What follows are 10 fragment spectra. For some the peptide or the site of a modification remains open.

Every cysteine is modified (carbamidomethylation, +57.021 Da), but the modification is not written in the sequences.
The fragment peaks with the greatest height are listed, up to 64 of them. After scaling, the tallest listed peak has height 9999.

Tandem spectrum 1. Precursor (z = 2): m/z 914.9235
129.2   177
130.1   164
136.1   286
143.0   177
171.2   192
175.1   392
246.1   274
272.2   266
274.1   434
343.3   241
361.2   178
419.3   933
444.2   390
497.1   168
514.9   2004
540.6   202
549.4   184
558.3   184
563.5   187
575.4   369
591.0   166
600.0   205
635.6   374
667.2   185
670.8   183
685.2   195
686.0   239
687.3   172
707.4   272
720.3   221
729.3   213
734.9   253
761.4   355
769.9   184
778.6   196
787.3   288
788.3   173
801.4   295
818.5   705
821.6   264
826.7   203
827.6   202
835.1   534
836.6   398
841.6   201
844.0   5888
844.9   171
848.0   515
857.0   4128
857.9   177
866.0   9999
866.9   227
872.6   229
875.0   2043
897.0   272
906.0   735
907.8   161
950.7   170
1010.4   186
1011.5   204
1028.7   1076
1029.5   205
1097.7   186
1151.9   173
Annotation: 175.1 y1 +R, 419.3 y3 +PF, 575.4 y4 +R, 761.4 y6 +GE, 818.5 y7 +G, 1028.7 y9 +PL, 514.9 y9++, 734.9 y13++, 274.1 b2 +SW, 600.0 y11-H3PO4++, 635.6 y12-H3PO4++, 686.0 y13-H3PO4++, 343.3 b3-H2O, 444.2 b4-H2O, 246.1 a2, 866.0 p-H3PO4++, 906.0 p-H2O++, 1029.5 y9 isotope
Sequence: SWSTATS[Phospho]PLGGERPFR
How sure: very likely
Protein's organism: Homo sapiens
Residues whose order the peaks leave open: S1-W2, T4-S7, P8-L9, G11-E12, P14-F15

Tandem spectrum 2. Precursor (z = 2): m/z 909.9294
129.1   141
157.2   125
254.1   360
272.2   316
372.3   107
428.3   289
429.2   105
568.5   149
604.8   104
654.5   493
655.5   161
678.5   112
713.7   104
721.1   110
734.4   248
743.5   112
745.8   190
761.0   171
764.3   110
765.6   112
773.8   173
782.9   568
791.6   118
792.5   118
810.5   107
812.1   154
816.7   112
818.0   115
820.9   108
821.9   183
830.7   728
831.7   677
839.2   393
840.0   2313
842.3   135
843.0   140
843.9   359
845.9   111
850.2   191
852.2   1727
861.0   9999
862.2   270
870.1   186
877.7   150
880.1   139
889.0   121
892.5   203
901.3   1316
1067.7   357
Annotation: nothing assigned
Sequence: none found

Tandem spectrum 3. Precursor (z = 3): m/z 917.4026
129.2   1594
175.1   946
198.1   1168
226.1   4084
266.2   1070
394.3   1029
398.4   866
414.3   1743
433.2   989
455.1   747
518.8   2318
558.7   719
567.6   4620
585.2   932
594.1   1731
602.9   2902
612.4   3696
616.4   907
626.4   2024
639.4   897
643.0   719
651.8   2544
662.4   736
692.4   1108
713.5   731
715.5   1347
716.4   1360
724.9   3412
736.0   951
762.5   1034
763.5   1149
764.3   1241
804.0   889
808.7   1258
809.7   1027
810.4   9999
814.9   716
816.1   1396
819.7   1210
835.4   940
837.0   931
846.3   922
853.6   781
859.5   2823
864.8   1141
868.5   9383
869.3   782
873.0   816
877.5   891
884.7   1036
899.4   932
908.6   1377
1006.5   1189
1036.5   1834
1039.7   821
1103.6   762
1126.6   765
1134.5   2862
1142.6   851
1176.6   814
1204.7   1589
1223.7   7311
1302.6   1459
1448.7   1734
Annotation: 175.1 y1 +R, 626.4 y5, 713.5 y6 +S, 810.4 y7 +P, 1039.7 y10 +GGD, 1126.6 y11 +S, 1223.7 y12 +P, 612.4 y12++, 1448.7 y14 +PQ, 724.9 y14++, 873.0 y17++ +QPA, 662.4 b6, 877.5 b8 +SQ, 1006.5 b9 +E, 1134.5 b10 +Q, 616.4 b11++ +P, 1302.6 b12 +A, 414.3 y3-H2O, 1176.6 y23-H3PO4++, 455.1 b9-H3PO4++, 1036.5 b10-H3PO4, 518.8 b10-H3PO4++, 558.7 b10-H2O++, 1204.7 b12-H3PO4, 602.9 b12-H3PO4++, 715.5 b14-H3PO4++, 567.6 b11-H3PO4++ or b10++, 764.3 b14++ or b15-H3PO4++, 804.0 b15-H2O++ or y24-H3PO4+++, 859.5 b25+++ or b8-H2O
Sequence: SRGS[Phospho]GHSQEQPAPQPSGGDPSPPQER
How sure: toss-up
Not ruled out: S[Phospho]RGSGHSQEQPAPQPSGGDPSPPQER - toss-up; SRGSGHS[Phospho]QEQPAPQPSGGDPSPPQER - long shot
Protein's organism: Homo sapiens

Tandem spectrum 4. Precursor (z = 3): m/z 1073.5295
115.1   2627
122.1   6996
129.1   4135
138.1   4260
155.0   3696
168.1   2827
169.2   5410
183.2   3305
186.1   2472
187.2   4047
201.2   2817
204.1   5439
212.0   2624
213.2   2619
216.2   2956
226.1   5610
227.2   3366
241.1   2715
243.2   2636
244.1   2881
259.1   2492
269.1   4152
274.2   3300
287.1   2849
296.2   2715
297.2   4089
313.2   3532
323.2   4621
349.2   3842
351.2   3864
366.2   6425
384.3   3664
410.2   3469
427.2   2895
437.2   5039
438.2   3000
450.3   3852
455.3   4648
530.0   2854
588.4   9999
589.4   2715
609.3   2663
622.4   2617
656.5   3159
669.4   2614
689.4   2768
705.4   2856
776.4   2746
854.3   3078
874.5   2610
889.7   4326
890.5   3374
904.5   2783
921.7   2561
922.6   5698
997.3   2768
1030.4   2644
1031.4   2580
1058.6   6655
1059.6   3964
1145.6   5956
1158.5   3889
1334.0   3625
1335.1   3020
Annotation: nothing assigned
Sequence: no reliable match

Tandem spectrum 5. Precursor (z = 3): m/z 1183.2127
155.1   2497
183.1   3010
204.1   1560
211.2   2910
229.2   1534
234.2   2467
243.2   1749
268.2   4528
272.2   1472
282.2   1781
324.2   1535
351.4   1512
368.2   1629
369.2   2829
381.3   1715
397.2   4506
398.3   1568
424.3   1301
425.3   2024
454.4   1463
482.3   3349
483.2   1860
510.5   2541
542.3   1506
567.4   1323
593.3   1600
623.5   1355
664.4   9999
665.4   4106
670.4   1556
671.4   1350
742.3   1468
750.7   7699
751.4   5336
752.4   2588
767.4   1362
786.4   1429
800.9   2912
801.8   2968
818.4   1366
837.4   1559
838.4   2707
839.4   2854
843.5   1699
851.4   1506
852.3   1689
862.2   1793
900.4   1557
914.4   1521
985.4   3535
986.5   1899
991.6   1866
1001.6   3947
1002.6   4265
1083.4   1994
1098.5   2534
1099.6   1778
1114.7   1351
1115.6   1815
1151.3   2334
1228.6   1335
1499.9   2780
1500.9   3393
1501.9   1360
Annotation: 234.2 y2 +SK, 397.2 y3 +Y, 510.5 y4 +L, 567.4 y5 +G, 664.4 y6 +P, 751.4 y7 +S, 838.4 y8 +S, 1001.6 y9 +Y, 1114.7 y10 +I, 1499.9 y15, 1002.6 y19++, 229.2 b2 +LD, 211.2 b2-H2O, 542.3 b5-NH3, 914.4 b8-H2O, 985.4 b9-H2O, 1098.5 b10-H2O, 1228.6 b11-NH3, 398.3 y3 isotope, 665.4 y6 isotope, 752.4 y7 isotope, 986.5 b9-H2O isotope, 1099.6 b10-H2O isotope
Sequence: LDDQSEDEALELEGPLIT[Phospho]PGSGSIYSSPGLYSK
How sure: likely
Not ruled out: LDDQS[Phospho]EDEALELEGPLITPGSGSIYSSPGLYSK - long shot
Protein's organism: Homo sapiens

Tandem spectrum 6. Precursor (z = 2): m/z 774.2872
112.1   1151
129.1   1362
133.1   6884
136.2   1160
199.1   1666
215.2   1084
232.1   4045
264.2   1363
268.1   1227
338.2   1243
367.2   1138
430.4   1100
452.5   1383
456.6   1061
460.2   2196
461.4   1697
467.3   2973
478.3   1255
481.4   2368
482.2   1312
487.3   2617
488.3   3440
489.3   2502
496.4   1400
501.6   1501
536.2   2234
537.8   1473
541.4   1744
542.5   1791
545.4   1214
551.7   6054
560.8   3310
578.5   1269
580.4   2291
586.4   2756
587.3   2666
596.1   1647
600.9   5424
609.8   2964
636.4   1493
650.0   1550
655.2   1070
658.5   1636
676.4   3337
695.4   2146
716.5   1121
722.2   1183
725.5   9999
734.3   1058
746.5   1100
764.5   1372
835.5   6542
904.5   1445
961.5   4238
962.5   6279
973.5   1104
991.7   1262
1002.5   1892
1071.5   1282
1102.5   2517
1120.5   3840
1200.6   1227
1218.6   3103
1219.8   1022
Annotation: 133.1 y1 +N, 232.1 y2 +V, 338.2 b3 +ISH, 467.3 b4 +E, 580.4 b5 +L, 695.4 b6 +D, 215.2 y2-NH3, 764.5 b7-H3PO4, 835.5 b8-H3PO4, 1002.5 b9-H3PO4, 545.4 b10-H3PO4++, 1218.6 b11-H3PO4, 609.8 b11-H3PO4++, 725.5 p-H3PO4++, 1219.8 b11-H3PO4 isotope
Sequence: ISHELDS[Phospho]AS[Phospho]SEVN
How sure: very likely
Protein's organism: Homo sapiens
Residues whose order the peaks leave open: I1-H3, S7-E11

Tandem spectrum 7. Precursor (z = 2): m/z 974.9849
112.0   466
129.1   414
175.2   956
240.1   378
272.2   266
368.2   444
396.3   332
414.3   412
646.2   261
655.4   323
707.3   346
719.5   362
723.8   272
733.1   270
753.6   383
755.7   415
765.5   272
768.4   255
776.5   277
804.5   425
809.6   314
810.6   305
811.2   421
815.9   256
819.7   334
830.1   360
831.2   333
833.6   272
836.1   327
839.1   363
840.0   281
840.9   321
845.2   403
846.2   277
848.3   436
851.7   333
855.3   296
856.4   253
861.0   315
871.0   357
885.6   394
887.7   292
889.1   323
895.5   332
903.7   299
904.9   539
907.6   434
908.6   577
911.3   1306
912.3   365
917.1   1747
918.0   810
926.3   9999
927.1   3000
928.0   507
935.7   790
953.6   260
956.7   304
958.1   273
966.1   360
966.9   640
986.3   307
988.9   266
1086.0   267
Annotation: nothing assigned
Sequence: no reliable match

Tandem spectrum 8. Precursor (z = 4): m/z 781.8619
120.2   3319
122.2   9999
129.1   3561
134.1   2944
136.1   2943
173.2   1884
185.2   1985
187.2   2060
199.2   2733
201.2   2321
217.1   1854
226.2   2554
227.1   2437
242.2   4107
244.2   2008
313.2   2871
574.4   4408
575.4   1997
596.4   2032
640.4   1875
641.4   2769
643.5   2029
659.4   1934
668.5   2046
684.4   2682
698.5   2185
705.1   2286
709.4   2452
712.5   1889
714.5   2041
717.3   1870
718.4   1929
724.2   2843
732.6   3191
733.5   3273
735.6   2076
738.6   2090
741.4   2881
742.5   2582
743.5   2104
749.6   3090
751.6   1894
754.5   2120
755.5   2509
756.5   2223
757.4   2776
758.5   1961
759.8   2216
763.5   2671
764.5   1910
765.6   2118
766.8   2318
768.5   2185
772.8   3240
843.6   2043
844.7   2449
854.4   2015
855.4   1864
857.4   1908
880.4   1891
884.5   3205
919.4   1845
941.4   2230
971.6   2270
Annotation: nothing assigned
Sequence: unassigned

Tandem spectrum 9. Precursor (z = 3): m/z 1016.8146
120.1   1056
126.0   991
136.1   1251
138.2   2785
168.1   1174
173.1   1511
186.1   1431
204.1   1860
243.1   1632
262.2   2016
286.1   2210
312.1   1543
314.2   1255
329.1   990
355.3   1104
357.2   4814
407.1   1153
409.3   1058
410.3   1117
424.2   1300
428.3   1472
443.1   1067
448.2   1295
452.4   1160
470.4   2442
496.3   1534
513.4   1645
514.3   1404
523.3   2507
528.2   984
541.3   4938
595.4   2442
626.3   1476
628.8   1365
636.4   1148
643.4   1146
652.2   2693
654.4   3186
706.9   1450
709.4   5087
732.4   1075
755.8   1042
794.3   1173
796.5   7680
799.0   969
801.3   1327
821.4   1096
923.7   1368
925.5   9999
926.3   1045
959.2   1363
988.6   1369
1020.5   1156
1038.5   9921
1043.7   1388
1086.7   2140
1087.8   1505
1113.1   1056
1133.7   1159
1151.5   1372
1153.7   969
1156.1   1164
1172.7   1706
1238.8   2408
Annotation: 262.2 y2 +SR, 448.2 y4 +SV, 595.4 y5 +F, 652.2 y6 +G, 709.4 y7 +G, 355.3 y7++, 796.5 y8 +S, 925.5 y9 +E, 1038.5 y10 +L, 1151.5 y11 +I, 1238.8 y12 +S, 173.1 b2 +TA, 286.1 b3 +L, 357.2 b4 +A, 470.4 b5 +L, 541.3 b6 +A, 654.4 b7 +I, 1086.7 b11, 1020.5 y10-H2O, 452.4 b5-H2O, 523.3 b6-H2O, 636.4 b7-H2O, 732.4 b14-H2O++, 821.4 b16-H3PO4++, 120.1 immonium F, 1087.8 b11 isotope
Sequence: TALALAITDSELS[Phospho]DEEASILESGGFSVSR
How sure: likely
Not ruled out: TALALAITDS[Phospho]ELSDEEASILESGGFSVSR - long shot; TALALAITDSELSDEEAS[Phospho]ILESGGFSVSR - long shot; TALALAIT[Phospho]DSELSDEEASILESGGFSVSR - long shot
Protein's organism: Homo sapiens

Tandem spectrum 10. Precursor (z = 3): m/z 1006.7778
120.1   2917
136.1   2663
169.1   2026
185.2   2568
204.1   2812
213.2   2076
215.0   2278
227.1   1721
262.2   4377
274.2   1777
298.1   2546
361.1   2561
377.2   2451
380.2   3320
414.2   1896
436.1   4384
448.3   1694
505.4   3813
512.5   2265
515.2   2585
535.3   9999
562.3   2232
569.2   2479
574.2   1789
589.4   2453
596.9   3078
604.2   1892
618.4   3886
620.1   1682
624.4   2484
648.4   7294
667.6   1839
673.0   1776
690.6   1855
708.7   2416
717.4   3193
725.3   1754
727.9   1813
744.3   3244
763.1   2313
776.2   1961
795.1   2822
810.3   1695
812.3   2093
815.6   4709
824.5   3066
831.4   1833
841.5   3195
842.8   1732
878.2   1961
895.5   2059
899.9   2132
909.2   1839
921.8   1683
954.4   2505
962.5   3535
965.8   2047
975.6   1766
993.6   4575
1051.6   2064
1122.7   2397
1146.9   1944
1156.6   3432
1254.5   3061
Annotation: 262.2 y2 +DK, 377.2 y3 +D, 448.3 y4 +A, 535.3 y5 +S, 962.5 y8 +S[Phospho]FL, 1254.5 y10 +YE, 899.9 y16++, 213.2 b2 +VL, 380.2 b3 +S[Phospho], 667.6 b11++, 1156.6 y10-H3PO4, 895.5 b7-H2O, 505.4 b9-H3PO4++, 1122.7 b10-H3PO4, 618.4 b11-H3PO4++, 690.6 b13-H3PO4++, 795.1 b14-H2O++, 185.2 a2, 562.3 a5 or b10-H3PO4++, 648.4 y6 or b6-H3PO4, 120.1 immonium F, 136.1 immonium Y
Sequence: VLS[Phospho]PLRS[Phospho]PPLIGSESAYES[Phospho]FLSADDK
How sure: very likely
Protein's organism: Homo sapiens
Residues whose order the peaks leave open: V1-L2, P4-L10, G12-A16, Y17-E18, S19-L21, D25-K26

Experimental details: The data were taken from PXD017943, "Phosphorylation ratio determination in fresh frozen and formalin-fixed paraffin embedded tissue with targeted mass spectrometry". The sample was sourced from Homo sapiens. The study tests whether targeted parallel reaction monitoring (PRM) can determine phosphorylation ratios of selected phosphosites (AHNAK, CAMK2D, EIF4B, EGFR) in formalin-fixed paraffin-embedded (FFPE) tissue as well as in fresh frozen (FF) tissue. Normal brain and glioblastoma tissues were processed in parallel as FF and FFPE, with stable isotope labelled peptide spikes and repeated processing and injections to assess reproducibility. Spectra from Orbitrap Fusion Lumos. Fragment tolerance: 0.5 m/z.